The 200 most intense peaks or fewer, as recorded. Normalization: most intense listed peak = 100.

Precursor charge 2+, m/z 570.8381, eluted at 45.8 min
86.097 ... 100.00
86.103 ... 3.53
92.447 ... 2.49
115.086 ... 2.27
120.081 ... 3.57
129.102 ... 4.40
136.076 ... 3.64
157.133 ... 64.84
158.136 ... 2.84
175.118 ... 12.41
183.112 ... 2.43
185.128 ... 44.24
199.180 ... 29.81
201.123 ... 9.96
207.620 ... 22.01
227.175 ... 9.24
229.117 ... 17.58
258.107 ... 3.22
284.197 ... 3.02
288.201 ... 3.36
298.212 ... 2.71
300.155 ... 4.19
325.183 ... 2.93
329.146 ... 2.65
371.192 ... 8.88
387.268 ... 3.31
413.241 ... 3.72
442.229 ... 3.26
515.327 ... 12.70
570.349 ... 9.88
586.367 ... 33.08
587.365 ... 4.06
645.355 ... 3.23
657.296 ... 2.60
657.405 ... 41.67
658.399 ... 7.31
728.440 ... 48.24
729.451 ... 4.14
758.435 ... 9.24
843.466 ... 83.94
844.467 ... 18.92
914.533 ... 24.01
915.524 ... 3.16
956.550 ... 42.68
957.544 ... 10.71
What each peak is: 175.118 -> y1+, 288.201 -> y2+, 387.268 -> y3+, 515.327 -> y4+, 586.367 -> y5+, 657.405 -> y6+, 728.440 -> y7+, 843.466 -> y8+, 956.550 -> y9+, 185.128 -> b2+, 298.212 -> b3+, 413.241 -> b4+, 157.133 -> a2+, 199.180 -> internal LL-CO, 201.123 -> internal LD-CO, 227.175 -> internal LL, 229.117 -> internal LD, 258.107 -> internal DAA, 300.155 -> internal LDA, 329.146 -> internal DAAA, 371.192 -> internal LDAA, 86.097 -> imm(L/I), 158.136 -> a2+ isotope, 844.467 -> y8+ isotope
Top hit: ALLDAAAQVIR - near certain, 99%
Calculated mass: 1139.6663 Da
Share of listed intensity explained: 82%
Cleavages seen: 9 of 10
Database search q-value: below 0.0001
Protein match: TetR family transcriptional regulator (RAM_17370, A0A9R0NWJ6)
Protein positions: 15-25
Measured neutral mass: 1139.662 Da
Order taken from the database: A1-L2

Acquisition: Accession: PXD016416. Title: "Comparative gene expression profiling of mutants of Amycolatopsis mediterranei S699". Source organism: Amycolatopsis mediterranei S699. Proteome profiling compares wild type Amycolatopsis mediterranei S699 with the mutant DCO#34, which produces 24-desmethylrifamycin B, at 42 h and 96 h of growth to study how rifamycin and its analog are made. A strain that does not produce the analog serves as negative control. Recorded for this sample: material: cells. Protease for the digest: trypsin. For these measurements the instrument was Q Exactive.